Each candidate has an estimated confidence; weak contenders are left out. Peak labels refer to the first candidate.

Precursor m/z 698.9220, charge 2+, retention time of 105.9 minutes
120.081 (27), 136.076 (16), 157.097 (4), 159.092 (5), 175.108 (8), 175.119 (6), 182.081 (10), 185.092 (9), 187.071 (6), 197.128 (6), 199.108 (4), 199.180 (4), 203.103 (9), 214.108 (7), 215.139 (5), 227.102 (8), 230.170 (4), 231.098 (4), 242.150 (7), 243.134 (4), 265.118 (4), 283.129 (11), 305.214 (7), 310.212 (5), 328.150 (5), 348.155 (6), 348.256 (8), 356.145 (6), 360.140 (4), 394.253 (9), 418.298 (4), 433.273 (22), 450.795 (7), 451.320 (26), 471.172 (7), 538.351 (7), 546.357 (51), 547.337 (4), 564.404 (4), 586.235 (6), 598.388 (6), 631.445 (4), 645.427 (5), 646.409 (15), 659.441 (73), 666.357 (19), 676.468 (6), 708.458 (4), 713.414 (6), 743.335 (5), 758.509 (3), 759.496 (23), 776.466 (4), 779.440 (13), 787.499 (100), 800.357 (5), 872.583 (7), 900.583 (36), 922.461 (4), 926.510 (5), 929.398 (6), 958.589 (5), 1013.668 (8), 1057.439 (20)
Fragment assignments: 182.081 [y1], 283.129 [y2], 433.273 [b1], 546.357 [b2], 659.441 [b3], 787.499 [b4], 900.583 [b5], 1013.668 [b6], 265.118 [y2-H2O], 631.445 [a3], 872.583 [a5], 175.108 [int(TT-CO)], 185.092 [int(TT-H2O)], 197.128 [int(LT-H2O)], 203.103 [int(TT)], 215.139 [int(LT)], 242.150 [int(LQ)], 136.076 [immonium Y], 305.214 [whole tag]
ID: (tmtpro)-QLLQLLTTY (0.99)
Modified residues: a TMTpro tag on the N-terminus; Chemical formula: C59[13C]7H110N12[15N]2O18; Theoretical neutral mass: 1395.8298 Da; Precursor mass error: -0.3 ppm; Backbone bonds with an ion: 8 of 8; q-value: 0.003; Neutral mass: 1395.829 Da; Stretches of unproven order: none

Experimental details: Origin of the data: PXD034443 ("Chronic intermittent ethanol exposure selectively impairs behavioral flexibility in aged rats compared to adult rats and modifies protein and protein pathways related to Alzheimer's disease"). Species of origin: Rattus norvegicus. Sample conditions: material: hippocampus; time: young adult (8 weeks old at start); tmt mix: ethanol gavage and water gavage rats; fraction: 23. Protease for the digest: trypsin. Spectrometer: Q Exactive HF.